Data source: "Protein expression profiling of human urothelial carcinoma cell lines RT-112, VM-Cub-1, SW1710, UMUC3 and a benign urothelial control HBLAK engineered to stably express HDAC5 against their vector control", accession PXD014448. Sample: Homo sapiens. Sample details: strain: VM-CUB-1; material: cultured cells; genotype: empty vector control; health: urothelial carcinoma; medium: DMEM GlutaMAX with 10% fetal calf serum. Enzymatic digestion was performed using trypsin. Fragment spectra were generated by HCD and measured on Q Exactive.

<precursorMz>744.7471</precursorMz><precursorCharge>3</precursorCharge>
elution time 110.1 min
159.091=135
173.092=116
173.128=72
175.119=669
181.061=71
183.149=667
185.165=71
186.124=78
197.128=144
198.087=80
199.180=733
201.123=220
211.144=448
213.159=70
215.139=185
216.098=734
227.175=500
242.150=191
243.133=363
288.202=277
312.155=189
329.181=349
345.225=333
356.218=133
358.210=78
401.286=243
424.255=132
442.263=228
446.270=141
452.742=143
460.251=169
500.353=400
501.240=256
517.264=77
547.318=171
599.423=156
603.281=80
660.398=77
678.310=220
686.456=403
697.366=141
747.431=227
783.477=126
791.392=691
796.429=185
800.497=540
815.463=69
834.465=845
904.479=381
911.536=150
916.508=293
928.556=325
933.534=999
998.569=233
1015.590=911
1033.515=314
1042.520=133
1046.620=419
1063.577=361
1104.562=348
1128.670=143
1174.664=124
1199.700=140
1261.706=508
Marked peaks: 175.119 (y1), 288.202 (y2), 401.286 (y3), 500.353 (y4), 599.423 (y5), 686.456 (y6), 800.497 (y7), 928.556 (y8), 1015.590 (y9), 1128.670 (y10), 1199.700 (y11), 186.124 (b1), 678.310 (b5), 791.392 (b6), 904.479 (b7), 452.742 (b7++), 1033.515 (b8), 517.264 (b8++), 1104.562 (b9), 783.477 (y7-NH3), 911.536 (y8-NH3), 998.569 (y9-NH3), 329.181 (int. ISQ), 356.218 (int. EIL)
Hits:
#1 [+57.0215]-KFESEILEAISQNSVVIIR (leaning, 75%)
#2 K[+57.0215]FESEILEAISQNSVVIIR (doubtful, 10%)
Localization is not certain.
Source protein: ATP-dependent RNA helicase A (DHX9, Q08211)
Residues: 392-410
Species: Homo sapiens